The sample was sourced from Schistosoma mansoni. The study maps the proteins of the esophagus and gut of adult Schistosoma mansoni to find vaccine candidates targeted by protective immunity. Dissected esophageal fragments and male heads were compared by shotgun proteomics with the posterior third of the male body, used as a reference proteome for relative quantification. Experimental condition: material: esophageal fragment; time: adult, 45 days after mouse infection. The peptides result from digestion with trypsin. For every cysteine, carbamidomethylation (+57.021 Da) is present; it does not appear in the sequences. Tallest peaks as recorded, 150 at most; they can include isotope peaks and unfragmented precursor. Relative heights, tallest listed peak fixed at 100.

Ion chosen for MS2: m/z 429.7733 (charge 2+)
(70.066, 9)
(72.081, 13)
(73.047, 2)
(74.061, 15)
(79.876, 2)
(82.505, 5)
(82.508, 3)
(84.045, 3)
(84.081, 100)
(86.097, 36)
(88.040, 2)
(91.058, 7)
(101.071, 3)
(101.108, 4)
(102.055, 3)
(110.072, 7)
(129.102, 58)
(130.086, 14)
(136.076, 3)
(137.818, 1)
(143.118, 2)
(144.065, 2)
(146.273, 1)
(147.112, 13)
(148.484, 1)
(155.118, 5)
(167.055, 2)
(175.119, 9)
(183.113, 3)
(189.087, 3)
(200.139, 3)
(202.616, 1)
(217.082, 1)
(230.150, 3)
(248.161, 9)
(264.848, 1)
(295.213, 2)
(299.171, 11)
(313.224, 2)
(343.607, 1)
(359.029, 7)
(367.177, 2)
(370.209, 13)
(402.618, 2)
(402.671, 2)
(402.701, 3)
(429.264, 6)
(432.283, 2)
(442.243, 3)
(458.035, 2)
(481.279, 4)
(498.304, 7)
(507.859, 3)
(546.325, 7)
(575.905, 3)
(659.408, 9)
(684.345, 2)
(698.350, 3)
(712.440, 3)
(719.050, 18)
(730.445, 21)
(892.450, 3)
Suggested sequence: KAINALTK (prob. 99%)
Modified residues: none
Calculated monoisotopic mass: 857.5335 Da
Cleavages seen: 7 of 7
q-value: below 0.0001
From protein: 26S proteasome non-ATPase regulatory subunit 4 (O17453)
Order not fixed by the main ion series: none
Fragment assignments: [(84.081, "Imm-K-NH3"), (129.102, "y1-H2O"), (86.097, "Imm-L/I"), (730.445, "y7"), (74.061, "Imm-T"), (130.086, "y1-NH3"), (147.112, "y1"), (370.209, "internal AINA"), (299.171, "internal AIN"), (248.161, "y2"), (659.408, "y6"), (498.304, "b5"), (546.325, "y5"), (101.108, "a1"), (481.279, "b5-NH3"), (183.113, "b2-NH3"), (230.150, "y2-H2O"), (200.139, "b2"), (712.440, "b7"), (295.213, "b3-H2O"), (432.283, "y4"), (313.224, "b3")]